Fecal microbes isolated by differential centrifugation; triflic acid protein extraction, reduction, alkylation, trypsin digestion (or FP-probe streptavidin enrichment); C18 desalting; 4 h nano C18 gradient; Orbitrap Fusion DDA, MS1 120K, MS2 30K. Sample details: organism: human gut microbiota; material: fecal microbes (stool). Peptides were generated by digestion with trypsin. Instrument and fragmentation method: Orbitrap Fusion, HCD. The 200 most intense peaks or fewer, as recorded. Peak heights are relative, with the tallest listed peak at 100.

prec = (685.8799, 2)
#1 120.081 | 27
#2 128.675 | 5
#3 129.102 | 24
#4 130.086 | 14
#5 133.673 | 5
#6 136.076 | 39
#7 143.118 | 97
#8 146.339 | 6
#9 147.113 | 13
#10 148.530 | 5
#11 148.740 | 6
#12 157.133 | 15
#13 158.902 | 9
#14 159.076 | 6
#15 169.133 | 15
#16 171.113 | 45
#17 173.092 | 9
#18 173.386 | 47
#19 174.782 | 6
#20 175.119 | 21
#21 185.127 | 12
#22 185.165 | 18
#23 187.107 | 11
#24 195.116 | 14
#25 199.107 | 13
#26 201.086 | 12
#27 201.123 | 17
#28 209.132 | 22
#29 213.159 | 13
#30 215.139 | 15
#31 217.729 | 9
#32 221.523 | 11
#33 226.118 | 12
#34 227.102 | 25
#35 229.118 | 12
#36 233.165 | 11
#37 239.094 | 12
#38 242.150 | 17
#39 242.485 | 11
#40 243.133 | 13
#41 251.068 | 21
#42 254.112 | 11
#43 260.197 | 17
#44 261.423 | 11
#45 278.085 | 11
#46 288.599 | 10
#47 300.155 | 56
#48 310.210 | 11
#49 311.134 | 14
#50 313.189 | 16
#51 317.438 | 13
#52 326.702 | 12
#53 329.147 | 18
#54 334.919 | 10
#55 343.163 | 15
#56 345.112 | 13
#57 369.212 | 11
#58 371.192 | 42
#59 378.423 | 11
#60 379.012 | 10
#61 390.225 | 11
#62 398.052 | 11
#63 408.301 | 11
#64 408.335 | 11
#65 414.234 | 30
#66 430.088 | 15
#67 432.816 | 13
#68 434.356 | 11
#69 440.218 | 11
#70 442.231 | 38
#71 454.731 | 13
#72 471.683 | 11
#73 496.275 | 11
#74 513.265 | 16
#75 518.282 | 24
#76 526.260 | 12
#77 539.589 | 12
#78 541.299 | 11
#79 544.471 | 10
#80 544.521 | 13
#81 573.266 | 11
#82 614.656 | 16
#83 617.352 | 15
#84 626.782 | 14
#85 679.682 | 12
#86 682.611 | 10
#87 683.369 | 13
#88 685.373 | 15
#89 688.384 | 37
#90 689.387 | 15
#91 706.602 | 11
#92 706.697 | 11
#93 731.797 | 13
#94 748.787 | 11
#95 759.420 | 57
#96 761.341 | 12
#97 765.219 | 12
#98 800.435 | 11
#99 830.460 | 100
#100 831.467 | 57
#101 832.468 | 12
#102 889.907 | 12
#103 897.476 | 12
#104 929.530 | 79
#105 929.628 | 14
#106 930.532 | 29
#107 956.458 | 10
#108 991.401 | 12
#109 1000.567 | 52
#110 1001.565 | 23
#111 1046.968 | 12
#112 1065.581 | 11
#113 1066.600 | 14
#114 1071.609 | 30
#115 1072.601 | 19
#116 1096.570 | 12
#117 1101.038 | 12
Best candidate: GIEAAVAAAVEELK
Probability correct: 99%
Monoisotopic mass: 1369.7453 Da
Precursor mass error: -0.0 ppm
Matched intensity: 45%
Residues whose order the peaks leave open: G1-I2
Marked peaks:
| m/z | ion |
|---|---|
| 129.102 | y1-H2O |
| 130.086 | y1-NH3 |
| 143.118 | a2 |
| 147.113 | y1 |
| 171.113 | b2 |
| 242.150 | int AAV |
| 260.197 | y2 |
| 300.155 | b3 |
| 313.189 | int AAVA |
| 371.192 | b4 |
| 414.234 | a5 |
| 442.231 | b5 |
| 518.282 | y4 |
| 541.299 | b6 |
| 617.352 | y5 |
| 683.369 | b8 |
| 688.384 | y6 |
| 689.387 | y6 iso1 |
| 759.420 | y7 |
| 830.460 | y8 |
| 831.467 | y8 iso1 |
| 832.468 | y8 iso2 |
| 929.530 | y9 |
| 930.532 | y9 iso1 |
| 1000.567 | y10 |
| 1001.565 | y10 iso1 |
| 1071.609 | y11 |